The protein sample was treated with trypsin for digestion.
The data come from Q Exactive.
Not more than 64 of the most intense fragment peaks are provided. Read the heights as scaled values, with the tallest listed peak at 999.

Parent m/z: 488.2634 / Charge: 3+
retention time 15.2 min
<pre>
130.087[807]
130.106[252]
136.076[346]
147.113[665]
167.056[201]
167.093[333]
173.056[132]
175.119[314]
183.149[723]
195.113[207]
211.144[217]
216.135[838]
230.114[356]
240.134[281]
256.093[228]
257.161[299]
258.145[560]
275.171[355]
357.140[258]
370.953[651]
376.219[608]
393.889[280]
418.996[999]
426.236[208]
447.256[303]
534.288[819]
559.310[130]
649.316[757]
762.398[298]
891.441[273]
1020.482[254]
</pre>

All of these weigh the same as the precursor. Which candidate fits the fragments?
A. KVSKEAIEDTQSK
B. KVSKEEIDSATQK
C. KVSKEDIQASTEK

B. Tally of matched b and y ions: 3 for A, 9 for B and 3 for C.

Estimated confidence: very high
Labelled peaks: y1-NH3 at 130.087; y1 at 147.113; b2-NH3 at 211.144; internal-SK at 216.135; internal-TQ at 230.114; y2-H2O at 257.161; y2-NH3 at 258.145; y2 at 275.171; y3 at 376.219; y4 at 447.256; y5 at 534.288; y6 at 649.316; y7 at 762.398; y8 at 891.441; y9 at 1020.482